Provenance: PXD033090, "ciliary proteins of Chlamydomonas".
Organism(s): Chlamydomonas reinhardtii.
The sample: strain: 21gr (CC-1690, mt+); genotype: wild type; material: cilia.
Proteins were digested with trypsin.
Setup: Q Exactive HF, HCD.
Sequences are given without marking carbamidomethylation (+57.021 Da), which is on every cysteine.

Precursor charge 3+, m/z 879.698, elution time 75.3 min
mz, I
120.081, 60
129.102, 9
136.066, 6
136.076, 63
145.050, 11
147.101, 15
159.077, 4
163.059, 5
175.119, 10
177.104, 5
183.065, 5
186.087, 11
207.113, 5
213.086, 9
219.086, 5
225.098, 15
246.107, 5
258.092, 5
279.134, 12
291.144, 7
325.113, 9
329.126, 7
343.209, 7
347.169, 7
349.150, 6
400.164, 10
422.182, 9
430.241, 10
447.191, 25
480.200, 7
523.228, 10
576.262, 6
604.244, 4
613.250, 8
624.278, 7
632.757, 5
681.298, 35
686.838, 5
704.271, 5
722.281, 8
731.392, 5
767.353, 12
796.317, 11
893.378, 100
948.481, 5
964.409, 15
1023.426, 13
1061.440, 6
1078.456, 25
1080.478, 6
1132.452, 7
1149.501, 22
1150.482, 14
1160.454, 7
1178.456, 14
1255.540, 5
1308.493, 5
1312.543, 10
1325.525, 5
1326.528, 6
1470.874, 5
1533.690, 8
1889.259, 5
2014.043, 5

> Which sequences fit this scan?
TGSSQCTPCAAGFYANAPDSATSCR
Probability correct: 0.99

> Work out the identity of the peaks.
y8 at 893.378, Y immonium at 136.076, F immonium at 120.081, y6 at 681.298, y8^2 at 447.191, y10 at 1078.456, y11 at 1149.501, y9 at 964.409, b12 at 1178.456, int(AN) at 186.087, y7 at 796.317, y12 at 1312.543, y4 at 523.228, y1 at 175.119, int(PCAA) at 400.164, y3 at 422.182, int(PD) at 213.086, b7 at 722.281, int(AAGF) at 347.169, int(PCA) at 329.126, y11-NH3 at 1132.452, b12-H2O at 1160.454, y10-NH3 at 1061.440, int(YAN) at 349.150, y5-H2O at 576.262, b13 M+1 at 1326.528, b3 at 246.107, b7-H2O at 704.271, b13 at 1325.525, b13-NH3 at 1308.493, int(PC) at 258.092, b2 at 159.077